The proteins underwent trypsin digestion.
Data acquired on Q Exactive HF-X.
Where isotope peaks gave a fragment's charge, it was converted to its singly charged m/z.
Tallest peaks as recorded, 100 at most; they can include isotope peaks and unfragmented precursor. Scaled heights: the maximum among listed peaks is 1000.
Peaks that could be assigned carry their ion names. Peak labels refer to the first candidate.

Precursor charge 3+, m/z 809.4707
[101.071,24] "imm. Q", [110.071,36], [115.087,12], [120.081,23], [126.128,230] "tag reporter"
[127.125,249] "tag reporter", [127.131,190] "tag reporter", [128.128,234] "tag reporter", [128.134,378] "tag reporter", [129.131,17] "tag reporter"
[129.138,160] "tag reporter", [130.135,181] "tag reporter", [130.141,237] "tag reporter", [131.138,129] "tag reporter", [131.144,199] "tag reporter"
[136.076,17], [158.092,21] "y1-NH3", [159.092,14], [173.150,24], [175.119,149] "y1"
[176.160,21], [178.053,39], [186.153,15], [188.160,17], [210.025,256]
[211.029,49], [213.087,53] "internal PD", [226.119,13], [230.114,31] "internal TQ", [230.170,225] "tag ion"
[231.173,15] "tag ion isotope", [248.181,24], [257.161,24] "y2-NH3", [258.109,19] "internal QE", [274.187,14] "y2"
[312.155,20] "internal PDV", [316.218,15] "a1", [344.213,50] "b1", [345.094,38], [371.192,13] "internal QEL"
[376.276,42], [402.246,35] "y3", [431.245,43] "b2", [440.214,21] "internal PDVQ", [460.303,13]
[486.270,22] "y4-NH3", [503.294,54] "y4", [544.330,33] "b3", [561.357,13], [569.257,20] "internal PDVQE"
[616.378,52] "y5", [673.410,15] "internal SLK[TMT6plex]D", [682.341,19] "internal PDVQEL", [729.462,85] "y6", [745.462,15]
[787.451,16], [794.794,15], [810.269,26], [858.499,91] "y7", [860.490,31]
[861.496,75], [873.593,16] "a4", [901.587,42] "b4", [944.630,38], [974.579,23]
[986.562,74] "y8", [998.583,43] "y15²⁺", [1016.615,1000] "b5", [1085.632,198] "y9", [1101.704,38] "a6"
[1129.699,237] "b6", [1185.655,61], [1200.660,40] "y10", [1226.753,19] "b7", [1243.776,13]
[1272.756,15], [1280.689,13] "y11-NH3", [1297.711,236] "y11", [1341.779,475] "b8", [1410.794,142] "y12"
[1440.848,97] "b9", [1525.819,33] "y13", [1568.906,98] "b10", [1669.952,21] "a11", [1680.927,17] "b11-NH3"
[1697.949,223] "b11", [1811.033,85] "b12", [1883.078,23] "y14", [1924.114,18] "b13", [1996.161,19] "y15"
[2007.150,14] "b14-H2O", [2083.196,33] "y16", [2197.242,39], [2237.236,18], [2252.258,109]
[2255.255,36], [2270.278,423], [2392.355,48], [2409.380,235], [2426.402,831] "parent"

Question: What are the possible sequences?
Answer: [TMT6plex]-NSLK[TMT6plex]DLPDVQELITQVR, probability 0.99

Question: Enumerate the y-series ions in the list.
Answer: y1, y2, y3, y4, y5, y6, y7, y8, y9, y10, y11, y12, y13, y14, y15 and y16.

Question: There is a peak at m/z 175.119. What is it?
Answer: m/z 175.119 = y1; the last residue (R), charge 1+.